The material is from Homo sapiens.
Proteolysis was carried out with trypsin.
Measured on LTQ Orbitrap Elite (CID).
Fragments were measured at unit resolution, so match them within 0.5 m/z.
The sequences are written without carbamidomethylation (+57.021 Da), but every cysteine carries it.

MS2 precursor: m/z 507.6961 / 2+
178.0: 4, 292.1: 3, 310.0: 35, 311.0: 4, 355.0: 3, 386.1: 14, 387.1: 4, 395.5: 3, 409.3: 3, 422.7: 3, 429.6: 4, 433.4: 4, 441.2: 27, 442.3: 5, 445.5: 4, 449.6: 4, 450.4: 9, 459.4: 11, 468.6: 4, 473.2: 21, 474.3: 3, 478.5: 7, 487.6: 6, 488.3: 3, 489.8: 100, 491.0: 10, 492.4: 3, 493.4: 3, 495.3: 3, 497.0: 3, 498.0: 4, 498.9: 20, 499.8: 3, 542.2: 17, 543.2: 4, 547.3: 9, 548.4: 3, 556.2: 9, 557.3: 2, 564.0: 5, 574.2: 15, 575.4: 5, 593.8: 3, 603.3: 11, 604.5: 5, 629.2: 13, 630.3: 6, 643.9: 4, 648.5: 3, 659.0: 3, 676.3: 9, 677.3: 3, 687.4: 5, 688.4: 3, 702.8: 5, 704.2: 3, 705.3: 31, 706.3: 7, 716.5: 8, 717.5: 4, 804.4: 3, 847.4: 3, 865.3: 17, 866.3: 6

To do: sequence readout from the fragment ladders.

The precursor sits at m/z 507.6961 with charge 2+, so the neutral mass is 1013.378 Da.

y series read C-terminus first; origin at water plus a proton (19.018):
y2 310.0: +291.0 = tentatively C(+57.02) + M, or K/Q + Y, order unknown
y3 441.2: +131.2 = M
y4 542.2: +101.0 = T
y5 629.2: +87.0 = S
Mass difference, last y ion to MH+: 385.2 = residues left unassigned

b ladder from the N-terminus, baseline proton = 1.007:
b ion 386.1: +385.1 = residues left unassigned
b ion 473.2: +87.1 = S
b ion 574.2: +101.0 = T
b ion 705.3: +131.1 = M
b ion 865.3: +160.0 = C(+57.02)
MH+ minus water minus the last b ion: 131.1 = M

From these steps alone: [385.1]STMCM.

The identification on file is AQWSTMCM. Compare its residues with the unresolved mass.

AQW weighs 385.175, for the gap of 385.1.
Peptide mass: 1013.377 Da (calculated).

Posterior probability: 99%
Explained peaks:
* 310.0 = y2
* 705.3 = b6
* 441.2 = y3
* 473.2 = b4
* 498.9 = parent-H2O++
* 542.2 = y4
* 865.3 = b7
* 574.2 = b5
* 386.1 = b3
* 629.2 = y5
* 556.2 = b5-H2O
* 706.3 = b6 isotope
* 866.3 = b7 isotope
* 630.3 = y5 isotope
* 442.3 = y3 isotope
* 575.4 = b5 isotope
* 543.2 = y4 isotope
* 387.1 = b3 isotope
* 474.3 = b4 isotope
* 292.1 = y2-H2O
* 847.4 = b7-H2O